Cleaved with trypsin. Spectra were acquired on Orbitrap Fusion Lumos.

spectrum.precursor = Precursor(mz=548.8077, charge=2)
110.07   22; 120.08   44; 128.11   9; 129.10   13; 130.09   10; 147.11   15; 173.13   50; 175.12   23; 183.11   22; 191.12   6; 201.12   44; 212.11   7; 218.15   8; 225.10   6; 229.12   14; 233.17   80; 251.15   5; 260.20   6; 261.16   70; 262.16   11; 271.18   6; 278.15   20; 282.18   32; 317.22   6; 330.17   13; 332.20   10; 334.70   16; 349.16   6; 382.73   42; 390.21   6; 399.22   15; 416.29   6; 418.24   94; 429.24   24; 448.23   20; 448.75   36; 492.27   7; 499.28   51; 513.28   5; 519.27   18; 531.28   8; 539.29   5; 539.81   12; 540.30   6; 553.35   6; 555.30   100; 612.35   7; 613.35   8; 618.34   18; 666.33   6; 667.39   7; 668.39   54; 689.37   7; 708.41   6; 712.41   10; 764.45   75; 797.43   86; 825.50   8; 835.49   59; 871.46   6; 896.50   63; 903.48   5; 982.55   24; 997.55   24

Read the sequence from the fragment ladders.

Precursor m/z 548.8077 at 2+ works out to 1095.601 Da neutral mass.

Reading the y ions from the C-terminus, with water plus a proton (19.018) as the start:
y1 175.12: +156.10 = R
y 418.24: +243.12 = a gap (could be D + K, or G + W, or R + S, in either order)
y 555.30: +137.06 = H
y 668.39: +113.09 = L/I
y 797.43: +129.04 = E
y 896.50: +99.07 = V
y 997.55: +101.05 = T
Spacing between the final y ion and MH+: 99.06 = V

b ladder, starting at 1.007 for a proton, read from the N-terminus:
b2 201.12: +200.11 = a gap (could be L/I + S, or T + V, in either order)
b4 429.24: +228.12 = a gap (could be D + L/I, or E + V, in either order)

Partial sequence: VTVELH{243.12}R. L is written for L/I.

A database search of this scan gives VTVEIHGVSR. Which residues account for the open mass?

The gap of 243.12 is GVS, calculated 243.122.
Total: 1095.604 Da calculated, 1095.601 Da from the precursor.

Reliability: 99%
Peaks accounted for: 175.12 is y1, 418.24 is y4, 555.30 is y5, 278.15 is y5^2, 668.39 is y6, 334.70 is y6^2, 797.43 is y7, 399.22 is y7^2, 896.50 is y8, 448.75 is y8^2, 997.55 is y9, 499.28 is y9^2, 201.12 is b2, 429.24 is b4, 390.21 is y7-H2O^2, 183.11 is b2-H2O, 282.18 is b3-H2O, 173.13 is a2, 539.81 is parent-H2O^2, 540.30 is parent-NH3^2, 229.12 is int. VE, 251.15 is int. IH, 330.17 is int. TVE, 110.07 is Imm-H
Likely also present: IFAPNHVVAK (2+), giving 147.11 is y1, 218.15 is y2, 261.16 is b2, 317.22 is y3, 332.20 is b3, 416.29 is y4, 553.35 is y5, 667.39 is y6, 764.45 is y7, 835.49 is y8, 982.55 is y9